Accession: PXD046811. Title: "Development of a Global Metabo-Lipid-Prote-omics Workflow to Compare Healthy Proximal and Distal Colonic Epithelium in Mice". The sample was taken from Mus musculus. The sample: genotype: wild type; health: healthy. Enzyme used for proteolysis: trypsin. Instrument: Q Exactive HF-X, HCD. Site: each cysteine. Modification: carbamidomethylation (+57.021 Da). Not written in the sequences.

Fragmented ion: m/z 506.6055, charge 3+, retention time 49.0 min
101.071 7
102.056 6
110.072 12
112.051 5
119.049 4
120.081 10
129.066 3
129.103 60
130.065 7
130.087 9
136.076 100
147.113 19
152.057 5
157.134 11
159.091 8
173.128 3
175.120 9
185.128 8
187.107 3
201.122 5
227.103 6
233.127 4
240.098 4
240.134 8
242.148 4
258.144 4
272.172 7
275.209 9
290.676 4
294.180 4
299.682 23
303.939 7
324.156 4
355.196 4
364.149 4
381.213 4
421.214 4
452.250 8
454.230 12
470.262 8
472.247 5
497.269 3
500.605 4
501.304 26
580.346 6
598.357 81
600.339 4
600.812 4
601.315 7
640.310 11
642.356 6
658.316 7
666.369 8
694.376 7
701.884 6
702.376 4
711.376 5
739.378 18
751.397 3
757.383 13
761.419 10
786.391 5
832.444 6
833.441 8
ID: EDKVWVYPPEKK [98%]
Calculated monoisotopic mass: 1516.7926 Da | Precursor mass error: +1.4 ppm | Share of listed intensity explained: 69% | Bonds covered: 7 of 11 | Observed mass: 1516.795 Da | Residues whose order the peaks leave open: E1-V4, P9-E10
Fragment ions:
102.056: a1
129.103: y1-H2O
130.087: y1-NH3
136.076: imm(Y)
147.113: y1
159.091: imm(W)
227.103: internal PE
240.134: internal EK-H2O
242.148: y4-H2O++
258.144: internal EK
275.209: y2
290.676: y5-H2O++
299.682: y5++
324.156: internal PPE
355.196: internal PEK
381.213: y6++
452.250: internal PPEK
454.230: b4-H2O
472.247: b4
500.605: precursor-H2O+++
501.304: y4
580.346: y5-H2O
598.357: y5
640.310: b5-H2O
658.316: b5
739.378: b6-H2O
757.383: b6
761.419: y6